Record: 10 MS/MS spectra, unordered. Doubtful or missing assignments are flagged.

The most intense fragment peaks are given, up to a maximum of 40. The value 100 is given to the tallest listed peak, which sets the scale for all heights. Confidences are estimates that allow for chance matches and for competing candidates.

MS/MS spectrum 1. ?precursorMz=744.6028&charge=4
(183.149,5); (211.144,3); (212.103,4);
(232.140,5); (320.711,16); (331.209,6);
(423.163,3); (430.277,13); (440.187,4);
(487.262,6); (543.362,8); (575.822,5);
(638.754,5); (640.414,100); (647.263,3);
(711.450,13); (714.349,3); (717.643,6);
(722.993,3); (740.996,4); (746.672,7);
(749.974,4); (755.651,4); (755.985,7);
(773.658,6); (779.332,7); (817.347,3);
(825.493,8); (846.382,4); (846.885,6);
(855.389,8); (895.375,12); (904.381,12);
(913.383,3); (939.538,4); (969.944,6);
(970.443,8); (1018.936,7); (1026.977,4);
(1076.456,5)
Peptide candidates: unidentified

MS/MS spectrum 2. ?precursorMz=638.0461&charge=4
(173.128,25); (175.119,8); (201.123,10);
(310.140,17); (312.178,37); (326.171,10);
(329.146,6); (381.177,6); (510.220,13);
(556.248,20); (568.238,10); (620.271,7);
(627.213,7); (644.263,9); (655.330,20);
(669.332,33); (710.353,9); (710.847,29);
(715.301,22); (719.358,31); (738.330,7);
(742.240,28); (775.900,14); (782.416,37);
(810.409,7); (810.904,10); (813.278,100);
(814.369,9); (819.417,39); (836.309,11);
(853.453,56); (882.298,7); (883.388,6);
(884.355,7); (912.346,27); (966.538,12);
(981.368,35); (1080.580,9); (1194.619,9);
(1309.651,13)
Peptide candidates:
* SRS[Phospho]TDDAVSLQDNNLALLEDHR (55%)
* S[Phospho]RSTDDAVSLQDNNLALLEDHR (25%)
* SRST[Phospho]DDAVSLQDNNLALLEDHR (20%)
Same sequence; the site is what is uncertain.
Fragment ions, taking the likeliest candidate:
(173.128,25) <internal SL-CO>; (175.119,8) <y1>; (201.123,10) <internal SL>;
(310.140,17) <n/a>; (312.178,37) <y2>; (326.171,10) <n/a>;
(329.146,6) <n/a>; (381.177,6) <n/a>; (510.220,13) <n/a>;
(556.248,20) <y4>; (568.238,10) <n/a>; (620.271,7) <n/a>;
(627.213,7) <b5>; (644.263,9) <b6-H3PO4>; (655.330,20) <y11 2+>;
(669.332,33) <y5>; (710.353,9) <y12-H2O 2+>; (710.847,29) <y12-NH3 2+>;
(715.301,22) <b7-H3PO4>; (719.358,31) <y12 2+>; (738.330,7) <n/a>;
(742.240,28) <b6>; (775.900,14) <y13 2+>; (782.416,37) <y6>;
(810.409,7) <y14-H2O 2+>; (810.904,10) <y14-NH3 2+>; (813.278,100) <b7>;
(814.369,9) <b8-H3PO4>; (819.417,39) <y14 2+>; (836.309,11) <n/a>;
(853.453,56) <y7>; (882.298,7) <n/a>; (883.388,6) <n/a>;
(884.355,7) <a8>; (912.346,27) <b8>; (966.538,12) <y8>;
(981.368,35) <b9-H2O>; (1080.580,9) <y9>; (1194.619,9) <y10>;
(1309.651,13) <y11>

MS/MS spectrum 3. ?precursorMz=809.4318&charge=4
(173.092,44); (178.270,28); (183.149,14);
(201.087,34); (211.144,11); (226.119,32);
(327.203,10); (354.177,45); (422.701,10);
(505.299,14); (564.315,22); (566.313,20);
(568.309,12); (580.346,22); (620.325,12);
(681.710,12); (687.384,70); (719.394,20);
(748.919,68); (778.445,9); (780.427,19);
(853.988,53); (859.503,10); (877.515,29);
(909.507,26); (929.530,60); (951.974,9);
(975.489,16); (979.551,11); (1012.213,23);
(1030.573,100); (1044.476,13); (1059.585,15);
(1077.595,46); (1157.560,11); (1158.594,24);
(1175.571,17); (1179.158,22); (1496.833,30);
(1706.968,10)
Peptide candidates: no peptide assigned

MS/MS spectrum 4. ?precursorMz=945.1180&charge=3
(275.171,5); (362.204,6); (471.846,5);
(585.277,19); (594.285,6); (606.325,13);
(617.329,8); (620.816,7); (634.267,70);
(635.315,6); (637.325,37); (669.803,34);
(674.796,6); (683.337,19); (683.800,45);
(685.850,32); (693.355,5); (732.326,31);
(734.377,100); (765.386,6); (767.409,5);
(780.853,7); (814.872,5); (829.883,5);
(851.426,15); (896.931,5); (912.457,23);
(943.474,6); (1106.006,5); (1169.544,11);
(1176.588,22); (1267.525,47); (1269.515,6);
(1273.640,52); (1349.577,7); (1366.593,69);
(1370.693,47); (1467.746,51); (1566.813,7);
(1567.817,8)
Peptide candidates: none found

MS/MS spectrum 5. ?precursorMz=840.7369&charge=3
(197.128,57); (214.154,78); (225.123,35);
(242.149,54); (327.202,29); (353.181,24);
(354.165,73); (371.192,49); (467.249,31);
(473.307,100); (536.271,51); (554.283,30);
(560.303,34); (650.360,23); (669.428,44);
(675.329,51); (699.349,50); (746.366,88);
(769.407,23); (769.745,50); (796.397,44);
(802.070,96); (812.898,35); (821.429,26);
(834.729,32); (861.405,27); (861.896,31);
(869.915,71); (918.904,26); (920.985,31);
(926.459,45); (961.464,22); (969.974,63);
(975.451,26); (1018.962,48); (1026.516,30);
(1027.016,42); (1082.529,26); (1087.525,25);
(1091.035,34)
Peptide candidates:
* QLELSINSAS[Phospho]PNVNHS[Phospho]PVPTKK (70%)
* QLELSINS[Phospho]ASPNVNHS[Phospho]PVPTKK (25%)
Same sequence; the site is what is uncertain.
Fragment ions, taking the likeliest candidate:
(197.128,57) <internal PV>; (214.154,78) <a2>; (225.123,35) <b2-NH3>;
(242.149,54) <b2>; (327.202,29) <internal PTK>; (353.181,24) <b3-H2O>;
(354.165,73) <b3-NH3>; (371.192,49) <b3>; (467.249,31) <b4-NH3>;
(473.307,100) <y4>; (536.271,51) <n/a>; (554.283,30) <b5-NH3>;
(560.303,34) <n/a>; (650.360,23) <y12-H3PO4 2+>; (669.428,44) <y6>;
(675.329,51) <n/a>; (699.349,50) <y12 2+>; (746.366,88) <n/a>;
(769.407,23) <n/a>; (769.745,50) <n/a>; (796.397,44) <n/a>;
(802.070,96) <n/a>; (812.898,35) <y15-H3PO4 2+>; (821.429,26) <n/a>;
(834.729,32) <parent-H2O 3+>; (861.405,27) <n/a>; (861.896,31) <n/a>;
(869.915,71) <y16-H3PO4 2+>; (918.904,26) <y16 2+>; (920.985,31) <n/a>;
(926.459,45) <y17-H3PO4 2+>; (961.464,22) <n/a>; (969.974,63) <y18-H3PO4 2+>;
(975.451,26) <y17 2+>; (1018.962,48) <y18 2+>; (1026.516,30) <y19-H3PO4 2+>;
(1027.016,42) <y19-H3PO4 2+ iso1>; (1082.529,26) <n/a>; (1087.525,25) <y9>;
(1091.035,34) <y20-H3PO4 2+>

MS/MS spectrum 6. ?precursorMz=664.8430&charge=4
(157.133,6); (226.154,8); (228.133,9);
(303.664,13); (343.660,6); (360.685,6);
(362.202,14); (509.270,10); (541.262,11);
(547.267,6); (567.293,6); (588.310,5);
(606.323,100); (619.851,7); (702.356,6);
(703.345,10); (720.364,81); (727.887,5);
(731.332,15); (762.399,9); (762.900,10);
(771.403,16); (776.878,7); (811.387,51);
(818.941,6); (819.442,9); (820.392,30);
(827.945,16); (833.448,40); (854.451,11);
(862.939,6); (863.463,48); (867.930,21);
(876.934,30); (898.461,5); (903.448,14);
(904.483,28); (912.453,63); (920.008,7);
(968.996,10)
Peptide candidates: unknown

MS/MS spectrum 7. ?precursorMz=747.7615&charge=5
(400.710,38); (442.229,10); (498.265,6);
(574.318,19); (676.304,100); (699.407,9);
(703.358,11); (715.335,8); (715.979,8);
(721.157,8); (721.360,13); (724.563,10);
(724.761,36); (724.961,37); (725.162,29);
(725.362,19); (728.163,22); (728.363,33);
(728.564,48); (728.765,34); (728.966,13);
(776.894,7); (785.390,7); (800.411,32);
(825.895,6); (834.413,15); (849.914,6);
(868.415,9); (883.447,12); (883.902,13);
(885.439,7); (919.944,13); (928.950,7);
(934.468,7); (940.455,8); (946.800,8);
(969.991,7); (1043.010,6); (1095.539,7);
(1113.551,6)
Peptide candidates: unassigned

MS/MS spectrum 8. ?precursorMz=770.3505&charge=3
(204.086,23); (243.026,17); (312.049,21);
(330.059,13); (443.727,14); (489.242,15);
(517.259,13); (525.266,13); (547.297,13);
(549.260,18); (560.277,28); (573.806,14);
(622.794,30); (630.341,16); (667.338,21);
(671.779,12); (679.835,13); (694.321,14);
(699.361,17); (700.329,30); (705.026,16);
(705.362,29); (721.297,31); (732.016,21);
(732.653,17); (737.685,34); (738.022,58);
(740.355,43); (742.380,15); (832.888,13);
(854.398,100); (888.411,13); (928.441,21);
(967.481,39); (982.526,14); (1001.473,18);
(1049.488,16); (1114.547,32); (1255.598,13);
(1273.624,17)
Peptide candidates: unknown

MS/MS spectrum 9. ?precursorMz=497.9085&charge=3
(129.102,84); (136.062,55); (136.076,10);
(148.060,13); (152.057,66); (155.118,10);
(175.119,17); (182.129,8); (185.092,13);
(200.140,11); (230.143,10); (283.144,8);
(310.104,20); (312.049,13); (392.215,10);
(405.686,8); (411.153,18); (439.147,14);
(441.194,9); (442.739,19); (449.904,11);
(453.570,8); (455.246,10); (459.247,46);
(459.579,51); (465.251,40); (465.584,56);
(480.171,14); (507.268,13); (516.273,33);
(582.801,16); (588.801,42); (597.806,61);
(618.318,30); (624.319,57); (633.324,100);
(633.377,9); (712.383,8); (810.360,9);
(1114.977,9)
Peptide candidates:
* KAYFTAPSS[Phospho]QRR (60%)
* KAYFTAPS[Phospho]SQRR (35%)
Same sequence; the site is what is uncertain.
Fragment ions, taking the likeliest candidate:
(129.102,84) <n/a>; (136.062,55) <n/a>; (136.076,10) <Imm-Y>;
(148.060,13) <n/a>; (152.057,66) <n/a>; (155.118,10) <n/a>;
(175.119,17) <y1>; (182.129,8) <b2-H2O>; (185.092,13) <n/a>;
(200.140,11) <b2>; (230.143,10) <y3 2+>; (283.144,8) <n/a>;
(310.104,20) <n/a>; (312.049,13) <n/a>; (392.215,10) <y7-H3PO4 2+>;
(405.686,8) <y6 2+>; (411.153,18) <n/a>; (439.147,14) <n/a>;
(441.194,9) <n/a>; (442.739,19) <y8-H3PO4 2+>; (449.904,11) <n/a>;
(453.570,8) <n/a>; (455.246,10) <n/a>; (459.247,46) <n/a>;
(459.579,51) <n/a>; (465.251,40) <parent-H3PO4 3+>; (465.584,56) <parent-H3PO4 3+ iso1>;
(480.171,14) <n/a>; (507.268,13) <n/a>; (516.273,33) <y9-H3PO4 2+>;
(582.801,16) <n/a>; (588.801,42) <n/a>; (597.806,61) <y10-H3PO4 2+>;
(618.318,30) <n/a>; (624.319,57) <n/a>; (633.324,100) <y11-H3PO4 2+>;
(633.377,9) <n/a>; (712.383,8) <y6-H3PO4>; (810.360,9) <y6>;
(1114.977,9) <n/a>

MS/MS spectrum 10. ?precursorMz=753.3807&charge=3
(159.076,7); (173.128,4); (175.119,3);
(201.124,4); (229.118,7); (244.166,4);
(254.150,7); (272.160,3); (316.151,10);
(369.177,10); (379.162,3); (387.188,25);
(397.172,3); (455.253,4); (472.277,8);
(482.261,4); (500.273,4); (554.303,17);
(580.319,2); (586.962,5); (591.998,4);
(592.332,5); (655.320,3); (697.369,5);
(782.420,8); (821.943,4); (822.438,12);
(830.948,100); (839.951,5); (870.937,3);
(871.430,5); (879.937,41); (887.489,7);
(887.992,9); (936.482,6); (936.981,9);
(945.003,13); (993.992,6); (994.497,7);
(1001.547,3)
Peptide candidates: unknown

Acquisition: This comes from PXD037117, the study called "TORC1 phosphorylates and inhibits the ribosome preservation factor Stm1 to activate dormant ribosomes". Species listed for the study: Saccharomyces cerevisiae and Homo sapiens. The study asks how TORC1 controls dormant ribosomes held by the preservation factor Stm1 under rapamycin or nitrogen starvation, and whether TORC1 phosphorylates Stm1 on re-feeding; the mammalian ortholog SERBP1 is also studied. The mass spectrometer used for acquisition was Orbitrap Fusion Lumos.